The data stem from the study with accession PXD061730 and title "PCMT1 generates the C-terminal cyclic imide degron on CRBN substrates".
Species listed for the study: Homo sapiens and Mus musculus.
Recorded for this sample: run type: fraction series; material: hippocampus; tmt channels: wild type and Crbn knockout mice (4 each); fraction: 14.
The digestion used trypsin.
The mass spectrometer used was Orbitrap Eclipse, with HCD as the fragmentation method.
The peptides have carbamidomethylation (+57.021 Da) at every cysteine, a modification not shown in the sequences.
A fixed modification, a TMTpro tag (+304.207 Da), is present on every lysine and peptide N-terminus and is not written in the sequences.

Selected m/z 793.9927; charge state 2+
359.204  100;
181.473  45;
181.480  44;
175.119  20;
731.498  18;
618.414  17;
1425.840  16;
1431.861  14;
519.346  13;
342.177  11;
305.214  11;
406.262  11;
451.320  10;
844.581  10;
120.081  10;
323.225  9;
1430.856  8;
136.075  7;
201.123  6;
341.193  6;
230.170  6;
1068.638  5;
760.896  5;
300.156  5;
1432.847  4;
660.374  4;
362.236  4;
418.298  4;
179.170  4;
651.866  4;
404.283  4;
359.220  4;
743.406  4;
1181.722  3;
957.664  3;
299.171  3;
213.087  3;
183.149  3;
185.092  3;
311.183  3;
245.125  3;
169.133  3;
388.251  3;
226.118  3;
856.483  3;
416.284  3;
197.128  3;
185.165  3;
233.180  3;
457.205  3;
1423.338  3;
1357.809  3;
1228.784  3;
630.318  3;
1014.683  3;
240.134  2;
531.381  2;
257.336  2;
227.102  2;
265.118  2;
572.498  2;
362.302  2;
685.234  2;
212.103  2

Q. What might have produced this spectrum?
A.
1. TLVLLLGVDPSR, very high

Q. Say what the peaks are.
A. y1+ at 175.119, int(PS) at 185.092, int(DP) at 213.087, y2-NH3+ at 245.125, cleaved tag at 305.214, y3-H2O+ at 341.193, y3-NH3+ at 342.177, y3+ at 359.204, b1+ at 406.262, y4-NH3+ at 457.205, b2+ at 519.346, b3+ at 618.414, y6+ at 630.318, b4+ at 731.498, y7+ at 743.406, b5+ at 844.581, y8+ at 856.483, b6+ at 957.664, b7+ at 1014.683, y10+ at 1068.638, y11+ at 1181.722, b9+ at 1228.784

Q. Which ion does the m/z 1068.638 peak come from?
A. The ion y10+ accounts for m/z 1068.638: the last 10 residues (VLLLGVDPSR), charge 1+.

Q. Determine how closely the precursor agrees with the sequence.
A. The error is -1.2 ppm, given a calculated m/z of 793.9937.

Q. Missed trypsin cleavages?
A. The peptide contains none.

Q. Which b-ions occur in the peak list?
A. b1, b2, b3, b4, b5, b6, b7 and b9.